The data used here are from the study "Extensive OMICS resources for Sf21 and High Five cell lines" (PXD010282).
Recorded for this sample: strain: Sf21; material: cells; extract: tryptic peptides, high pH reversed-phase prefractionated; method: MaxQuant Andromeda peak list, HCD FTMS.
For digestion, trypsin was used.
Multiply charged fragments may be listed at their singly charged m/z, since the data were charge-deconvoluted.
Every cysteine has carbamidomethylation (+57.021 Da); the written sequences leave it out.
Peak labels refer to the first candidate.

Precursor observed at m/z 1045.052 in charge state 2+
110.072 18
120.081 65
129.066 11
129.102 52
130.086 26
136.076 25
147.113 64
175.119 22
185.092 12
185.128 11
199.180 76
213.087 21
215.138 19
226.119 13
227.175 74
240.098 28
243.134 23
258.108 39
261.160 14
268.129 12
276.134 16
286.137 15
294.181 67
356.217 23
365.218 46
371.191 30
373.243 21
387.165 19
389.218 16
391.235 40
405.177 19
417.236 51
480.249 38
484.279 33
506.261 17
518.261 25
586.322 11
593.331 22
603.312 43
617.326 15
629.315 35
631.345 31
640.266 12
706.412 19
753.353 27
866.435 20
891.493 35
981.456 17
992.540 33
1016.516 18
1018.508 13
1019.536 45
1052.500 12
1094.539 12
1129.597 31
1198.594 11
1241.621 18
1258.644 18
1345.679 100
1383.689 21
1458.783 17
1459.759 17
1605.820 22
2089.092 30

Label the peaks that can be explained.
y1 147.113 | y2 294.181 | y3 365.218 | y4 480.249 | y5 593.331 | y6 706.412 | y8 891.493 | y9 992.540 | y10 1129.597 | y11 1258.644 | y12 1345.679 | y14 1605.820 | b2 227.175 | b3 356.217 | b4 484.279 | b5 631.345 | b12 1383.689 | y1-H2O 129.102 | y1-NH3 130.086 | y11-NH3 1241.621 | a2 199.180 | prec 2089.092 | int(LE-CO) 215.138 | int(EQ-H2O) 240.098 | int(LE) 243.134 | int(EQ) 258.108 | int(FI) 261.160 | int(QF) 276.134 | int(LEQ) 371.191 | int(EQF-H2O) 387.165 | int(QFI) 389.218 | int(EQF) 405.177 | int(LEQF) 518.261 | imm(H) 110.072 | imm(F) 120.081

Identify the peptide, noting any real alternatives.
LLEQFISEHTGQILDAFK
Confidence: 0.99

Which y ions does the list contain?
y1, y2, y3, y4, y5, y6, y8, y9, y10, y11, y12 and y14.

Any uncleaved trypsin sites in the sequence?
Zero missed sites.

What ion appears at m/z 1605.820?
Ion y14 is the peak at m/z 1605.820: the last 14 residues (FISEHTGQILDAFK), charge 1+.